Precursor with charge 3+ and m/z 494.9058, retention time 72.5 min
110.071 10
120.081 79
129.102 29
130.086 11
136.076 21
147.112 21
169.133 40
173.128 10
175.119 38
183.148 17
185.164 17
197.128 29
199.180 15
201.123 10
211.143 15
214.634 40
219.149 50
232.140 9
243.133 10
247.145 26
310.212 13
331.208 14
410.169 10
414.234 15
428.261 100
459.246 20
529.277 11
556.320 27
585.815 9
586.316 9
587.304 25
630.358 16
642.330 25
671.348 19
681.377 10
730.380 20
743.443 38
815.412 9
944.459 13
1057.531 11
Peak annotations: 175.119 y1 +R, 232.140 y2 +G, 331.208 y3 +V, 428.261 y4 +P, 214.634 y4++, 556.320 y6 +GA, 671.348 y7 +D, 247.145 b2 +VF, 219.149 a2, 169.133 int. PV-CO, 197.128 int. PV, 410.169 int. FFD, 120.081 F immonium
Peptide: VFFDMTADGAPVGR
Match probability: 0.99
Formula: C66H99N17O20S | Mass error: -1.2 ppm | Intensity explained: 53% | Cleavages seen: 7 of 13 | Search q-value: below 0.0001 | Measured neutral mass: 1481.696 Da | Order not fixed by the main ion series: V1-F2, F3-A7, G9-A10
Probable co-eluting peptide: LPVILEEVQFHR, 3+, precursor 493.95. Ions: 211.143 b2, 310.212 b3, 459.246 y3, 587.304 y4, 815.412 y6, 944.459 y7

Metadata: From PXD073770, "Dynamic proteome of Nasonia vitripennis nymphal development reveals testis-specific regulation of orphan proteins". Sample species: Nasonia vitripennis. The protease used was trypsin. These spectra were measured on Q Exactive HF.